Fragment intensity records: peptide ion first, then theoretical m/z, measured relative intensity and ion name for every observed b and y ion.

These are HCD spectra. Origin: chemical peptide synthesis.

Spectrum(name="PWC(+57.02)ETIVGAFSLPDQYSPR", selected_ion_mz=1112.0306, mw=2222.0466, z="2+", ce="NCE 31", mz_values=[175.119,272.172,284.139,359.204,444.170,573.213,650.326,674.260,787.344,862.405,886.413,943.434,975.489,1014.471,1062.521,1063.504,1209.590,1280.627,1337.648,1436.717,1549.801,1650.849,1779.891,1939.922], intensity_values=[5,9,28,8,32,28,25,27,20,50,15,4,12,5,23,6,37,21,100,65,18,12,7,3], ion=["y_1","y_2","b_2","y_3","b_3","b_4","y_5","b_5","b_6","y_7","b_7","b_8","y_8","b_9","y_9","y_18^2","y_10","y_11","y_12","y_13","y_14","y_15","y_16","y_17"])

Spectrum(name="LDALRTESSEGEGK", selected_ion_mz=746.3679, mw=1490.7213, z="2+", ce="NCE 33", mz_values=[147.113,204.134,229.118,300.155,333.177,390.198,519.241,569.341,580.283,596.794,606.273,632.312,689.826,693.305,799.431,822.348,886.463,923.395,973.495,1079.496,1102.537,1159.559,1288.602,1345.623,1378.645], intensity_values=[28,100,14,13,12,38,8,11,3,4,8,89,13,13,18,4,11,12,12,5,39,29,62,23,3], ion=["y_1","y_2","b_2","b_3","y_3","y_4","y_5","b_5","b_11^2","y_11^2","y_6","y_12^2","y_13^2","y_7","b_7","y_8","b_8","y_9","b_9","y_10","b_10","b_11","b_12","b_13","y_13"])

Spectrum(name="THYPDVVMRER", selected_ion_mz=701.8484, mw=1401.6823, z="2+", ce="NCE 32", mz_values=[175.119,239.114,304.162,395.224,402.177,501.263,582.795,591.303,614.257,651.325,690.372,713.325,789.440,812.394,904.467,1001.520,1099.535,1164.583,1228.578], intensity_values=[19,100,2,8,69,24,29,1,9,10,3,1,22,1,2,50,2,17,6], ion=["y_1","b_2","y_2","y_6^2","b_3","y_8^2","y_9^2","y_4","b_5","y_10^2","y_5","b_6","y_6","b_7","y_7","y_8","b_9","y_9","b_10"])

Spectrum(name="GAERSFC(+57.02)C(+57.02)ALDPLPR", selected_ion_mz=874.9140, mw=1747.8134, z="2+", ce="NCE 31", mz_values=[129.066,175.119,258.108,272.172,385.256,414.210,482.309,501.242,520.208,576.750,597.336,634.263,648.310,682.790,710.420,746.363,781.457,808.341,810.885,846.403,941.487,968.371,1039.408,1101.518,1152.492,1248.586,1267.519,1335.618,1477.656,1574.709], intensity_values=[1,2,1,4,1,1,100,1,1,1,1,1,1,1,1,1,1,1,1,1,1,1,1,1,1,1,49,1,1,1], ion=["b_2","y_1","b_3","y_2","y_3","b_4","y_4","b_5","b_9^2","b_10^2","y_5","b_11^2","b_6","b_12^2","y_6","y_12^2","y_7","b_7","y_13^2","y_14^2","y_8","b_8","b_9","y_9","b_10","y_10","b_11","y_11","b_13","b_14"])

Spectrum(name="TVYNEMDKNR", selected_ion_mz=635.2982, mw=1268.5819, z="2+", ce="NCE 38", mz_values=[175.119,201.123,289.162,396.687,417.257,453.709,532.284,535.240,584.774,663.324,792.367,906.410,1069.473], intensity_values=[67,48,14,4,61,14,18,22,4,44,38,62,100], ion=["y_1","b_2","y_2","y_6^2","y_3","y_7^2","y_4","y_8^2","y_9^2","y_5","y_6","y_7","y_8"])

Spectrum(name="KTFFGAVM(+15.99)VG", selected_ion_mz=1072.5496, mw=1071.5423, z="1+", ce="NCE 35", mz_values=[230.150,322.143,377.218,421.212,581.308,652.345,696.339,751.414,898.449,997.518], intensity_values=[12,30,11,9,19,79,8,100,17,13], ion=["b_2","y_3","b_3","y_4","b_5","b_6","y_7","b_7","b_8","b_9"])

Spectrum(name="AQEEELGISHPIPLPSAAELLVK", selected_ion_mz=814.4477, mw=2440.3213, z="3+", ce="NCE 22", mz_values=[147.113,200.103,329.146,458.188,464.279,547.759,569.348,587.231,596.286,652.828,674.416,700.315,701.354,742.945,743.466,757.336,757.896,786.461,806.422,843.003,870.420,871.514,927.551,928.056,992.578,1057.099,1094.511,1121.620,1137.688,1304.648,1514.785], intensity_values=[3,67,20,8,26,3,23,9,2,21,5,18,9,7,8,5,18,23,9,8,6,58,32,23,19,34,4,100,20,8,4], ion=["y_1","b_2","b_3","b_4","y_9^2","b_10^2","y_11^2","b_5","b_11^2","b_12^2","y_13^2","b_6","b_13^2","y_14^2","y_7","b_7","b_14^2","y_15^2","b_15^2","y_16^2","b_8","y_17^2","y_9","y_18^2","y_19^2","y_20^2","b_10","y_21^2","y_11","b_12","b_14"])

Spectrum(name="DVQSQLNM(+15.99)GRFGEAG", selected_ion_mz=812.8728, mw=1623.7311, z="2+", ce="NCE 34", mz_values=[147.076,215.103,343.161,430.193,480.209,558.252,636.310,671.336,675.317,693.331,840.367,954.410,1067.494,1145.537,1195.552,1282.584,1410.643], intensity_values=[23,88,100,32,6,11,22,14,5,81,32,92,61,9,18,40,4], ion=["y_2","b_2","b_3","b_4","y_5","b_5","y_6","b_6","b_12^2","y_7","y_8","y_9","y_10","b_10","y_11","y_12","y_13"])

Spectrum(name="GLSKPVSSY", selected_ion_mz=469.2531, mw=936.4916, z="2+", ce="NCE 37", mz_values=[171.113,182.081,258.145,269.113,356.145,386.240,483.293,552.266,582.361,669.393,680.361,756.425,767.393], intensity_values=[24,100,7,34,8,3,4,39,4,3,5,2,12], ion=["b_2","y_1","b_3","y_2","y_3","b_4","b_5","y_5","b_6","b_7","y_6","b_8","y_7"])